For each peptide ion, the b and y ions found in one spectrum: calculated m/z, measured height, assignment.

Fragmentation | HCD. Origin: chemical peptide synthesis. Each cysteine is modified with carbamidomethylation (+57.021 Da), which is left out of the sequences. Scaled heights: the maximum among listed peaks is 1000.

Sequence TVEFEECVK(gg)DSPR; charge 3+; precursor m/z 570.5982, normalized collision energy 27
175.119  40 "y1"
201.123  640 "b2"
272.172  150 "y2"
330.166  110 "b3"
358.688  100 "y5^2"
359.204  280 "y3"
408.222  40 "y6^2"
474.231  410 "y4"
477.234  20 "b4"
488.237  110 "y7^2"
552.759  120 "y8^2"
606.277  10 "b5"
617.280  200 "y9^2"
690.814  460 "y10^2"
716.369  540 "y5"
755.336  1000 "y11^2"
804.870  80 "y12^2"
815.437  210 "y6"
895.350  10 "b7"
975.468  290 "y7"
1104.510  230 "y8"
1233.553  110 "y9"

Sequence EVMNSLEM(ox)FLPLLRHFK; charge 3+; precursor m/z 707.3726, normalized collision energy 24
147.113  56 "y1"
229.118  306 "b2"
294.181  28 "y2"
360.159  28 "b3"
455.785  139 "y7^2"
512.327  28 "y8^2"
585.861  56 "y9^2"
659.379  139 "y10^2"
723.900  417 "y11^2"
780.442  361 "y12^2"
823.958  639 "y13^2"
880.979  750 "y14^2"
910.562  56 "y7"
946.500  1000 "y15^2"

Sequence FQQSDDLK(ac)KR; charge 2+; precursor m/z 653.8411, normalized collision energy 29
175.119  130 "y1"
276.134  670 "b2"
303.214  100 "y2"
351.219  10 "y5^2"
404.193  140 "b3"
452.248  30 "y7^2"
473.319  80 "y3"
491.225  10 "b4"
516.278  270 "y8^2"
580.307  160 "y9^2"
586.404  180 "y4"
606.252  20 "b5"
701.430  220 "y5"
721.279  20 "b6"
816.457  210 "y6"
903.489  740 "y7"
1004.468  10 "b8"
1031.548  1000 "y8"

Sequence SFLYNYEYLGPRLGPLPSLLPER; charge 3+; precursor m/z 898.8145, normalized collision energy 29
175.119  100 "y1"
235.108  1000 "b2"
348.192  550 "b3"
401.214  70 "y3"
406.237  60 "y7^2"
511.255  50 "b4"
514.298  20 "y4"
625.298  30 "b5"
627.382  20 "y5"
714.414  30 "y6"
722.935  210 "y13^2"
751.446  710 "y14^2"
788.361  50 "b6"
807.988  280 "y15^2"
811.467  180 "y7"
889.520  390 "y16^2"
917.404  10 "b7"
954.041  490 "y17^2"
1021.604  30 "y9"
1035.573  410 "y18^2"
1078.625  50 "y10"
1092.594  620 "y19^2"
1174.126  580 "y20^2"
1191.710  20 "y11"
1230.668  190 "y21^2"

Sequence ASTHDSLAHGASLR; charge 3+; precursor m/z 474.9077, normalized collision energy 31
159.076  70 "b2"
175.119  130 "y1"
288.203  10 "y2"
320.680  510 "y6^2"
356.198  90 "y7^2"
375.235  70 "y3"
397.183  40 "b4"
412.741  30 "y8^2"
446.272  140 "y4"
456.257  110 "y9^2"
460.715  30 "b9^2"
489.225  40 "b10^2"
503.294  1000 "y5"
512.210  60 "b5"
513.770  280 "y10^2"
524.744  20 "b11^2"
568.260  20 "b12^2"
582.299  330 "y11^2"
599.242  70 "b6"
632.823  110 "y12^2"
640.353  260 "y6"
676.339  60 "y13^2"
711.390  160 "y7"
783.363  150 "b8"
824.474  40 "y8"
911.506  100 "y9"
1026.533  100 "y10"

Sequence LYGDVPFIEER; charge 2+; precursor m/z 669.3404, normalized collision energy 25
175.119  20 "y1"
277.155  270 "b2"
304.162  40 "y2"
334.176  50 "b3"
395.708  60 "y6^2"
433.204  60 "y3"
445.243  20 "y7^2"
449.203  180 "b4"
546.288  20 "y4"
548.271  180 "b5"
612.798  50 "y10^2"
693.357  30 "y5"
790.409  1000 "y6"
889.478  120 "y7"
1004.505  50 "y8"
1061.526  510 "y9"
1224.589  50 "y10"

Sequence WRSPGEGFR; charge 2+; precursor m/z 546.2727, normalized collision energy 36
175.119  550 "y1"
322.187  20 "y2"
331.666  60 "y6^2"
343.188  330 "b2"
357.172  10 "b6^2"
375.182  30 "y7^2"
379.209  450 "y3"
430.220  150 "b3"
453.233  140 "y8^2"
508.251  20 "y4"
565.273  90 "y5"
584.294  100 "b5"
662.326  610 "y6"
713.337  370 "b6"
749.358  1000 "y7"
770.358  360 "b7"
917.426  160 "b8"

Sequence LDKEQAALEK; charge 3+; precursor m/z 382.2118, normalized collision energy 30
147.113  860 "y1"
229.118  100 "b2"
276.155  540 "y2"
389.239  510 "y3"
458.759  480 "y8^2"
460.277  560 "y4"
486.256  80 "b4"
516.272  910 "y9^2"
531.314  460 "y5"
614.314  50 "b5"
659.372  370 "y6"
685.352  60 "b6"
756.389  130 "b7"
788.415  1000 "y7"

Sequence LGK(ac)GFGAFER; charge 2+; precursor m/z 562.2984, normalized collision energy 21
171.113  40 "b2"
175.119  80 "y1"
304.162  70 "y2"
341.218  640 "b3"
398.240  120 "b4"
451.230  130 "y3"
477.246  800 "y8^2"
505.756  320 "y9^2"
522.267  80 "y4"
545.308  210 "b5"
579.289  500 "y5"
602.330  30 "b6"
673.367  50 "b7"
726.357  250 "y6"
783.378  1000 "y7"
820.435  30 "b8"
949.478  40 "b9"
953.484  70 "y8"
1010.505  130 "y9"

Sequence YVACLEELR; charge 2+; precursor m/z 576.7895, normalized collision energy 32
175.119  50 "y1"
263.139  230 "b2"
288.203  90 "y2"
334.176  40 "b3"
410.205  40 "y6^2"
417.246  50 "y3"
546.288  120 "y4"
659.372  190 "y5"
819.403  220 "y6"
890.440  1000 "y7"
989.508  80 "y8"

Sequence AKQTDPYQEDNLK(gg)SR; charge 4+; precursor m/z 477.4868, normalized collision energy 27
175.119  70 "y1"
200.139  90 "b2"
215.126  10 "b4^2"
252.648  30 "y3^2"
262.151  600 "y2"
272.640  210 "b5^2"
309.190  60 "y4^2"
321.166  150 "b6^2"
328.198  70 "b3"
366.212  40 "y5^2"
402.698  40 "b7^2"
423.725  50 "y6^2"
429.246  130 "b4"
455.225  190 "y10^3"
466.727  40 "b8^2"
488.246  90 "y7^2"
493.567  10 "y11^3"
504.289  690 "y3"
527.250  70 "y12^3"
544.273  1000 "b5"
552.276  230 "y8^2"
617.373  140 "y4"
633.807  150 "y9^2"
641.325  200 "b6"
645.784  20 "b11^2"
682.334  410 "y10^2"
731.416  120 "y5"
790.371  30 "y12^2"
804.389  110 "b7"
846.443  150 "y6"
932.447  20 "b8"
975.485  130 "y7"
1103.544  50 "y8"
1266.607  10 "y9"

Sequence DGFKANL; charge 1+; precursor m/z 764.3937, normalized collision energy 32
173.056  30 "b2"
246.145  30 "y2"
317.182  20 "y3"
320.124  270 "b3"
445.277  420 "y4"
448.219  240 "b4"
519.256  1000 "b5"
592.345  70 "y5"
633.299  320 "b6"
649.367  130 "y6"